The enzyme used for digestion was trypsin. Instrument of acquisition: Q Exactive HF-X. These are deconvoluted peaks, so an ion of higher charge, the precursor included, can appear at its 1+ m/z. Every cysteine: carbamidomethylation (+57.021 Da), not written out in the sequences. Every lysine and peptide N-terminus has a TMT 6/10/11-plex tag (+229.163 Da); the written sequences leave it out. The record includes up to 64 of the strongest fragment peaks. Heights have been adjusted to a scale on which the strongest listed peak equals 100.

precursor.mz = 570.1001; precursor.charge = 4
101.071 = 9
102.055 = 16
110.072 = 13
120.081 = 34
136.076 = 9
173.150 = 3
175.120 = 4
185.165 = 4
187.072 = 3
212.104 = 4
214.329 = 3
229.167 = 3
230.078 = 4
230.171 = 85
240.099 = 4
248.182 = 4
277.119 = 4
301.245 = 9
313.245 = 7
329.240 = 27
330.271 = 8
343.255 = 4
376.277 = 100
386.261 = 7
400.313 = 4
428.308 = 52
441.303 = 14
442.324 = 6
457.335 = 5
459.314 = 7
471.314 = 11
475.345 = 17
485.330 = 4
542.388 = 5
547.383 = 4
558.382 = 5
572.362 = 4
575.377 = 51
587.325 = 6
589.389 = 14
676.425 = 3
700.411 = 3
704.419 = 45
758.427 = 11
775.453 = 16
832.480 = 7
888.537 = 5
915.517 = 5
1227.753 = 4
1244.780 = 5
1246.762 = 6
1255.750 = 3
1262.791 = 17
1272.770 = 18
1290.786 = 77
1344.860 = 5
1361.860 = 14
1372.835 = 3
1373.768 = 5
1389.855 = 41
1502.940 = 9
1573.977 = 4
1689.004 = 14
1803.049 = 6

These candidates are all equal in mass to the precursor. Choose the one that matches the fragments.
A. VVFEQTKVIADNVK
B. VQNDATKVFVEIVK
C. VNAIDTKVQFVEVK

It is A, VVFEQTKVIADNVK. Matched b and y ions by option: 17 for A, 4 for B and 4 for C.

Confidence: 0.99
Ion assignments:
- y1, 376.277
- y2, 475.345
- y3, 589.389
- y5, 775.453
- y6, 888.537
- y8, 1344.860
- b1, 329.240
- b2, 428.308
- b3, 575.377
- b4, 704.419
- b5, 832.480
- b7, 1290.786
- b8, 1389.855
- b9, 1502.940
- b10, 1573.977
- b11, 1689.004
- b12, 1803.049
- y2-H2O, 457.335
- y3-NH3, 572.362
- y5-NH3, 758.427
- b6-H2O, 915.517
- b7-H2O, 1272.770
- b8-NH3, 1372.835
- a1, 301.245
- a2, 400.313
- a3, 547.383
- a4, 676.425
- a7, 1262.791
- a8, 1361.860
- internal AD, 187.072
- internal DN, 230.078
- internal FE, 277.119
- internal TK-H2O, 441.303
- internal TK, 459.314
- internal TKV, 558.382
- imm(Q), 101.071
- imm(E), 102.055
- imm(F), 120.081
- intact tag, 230.171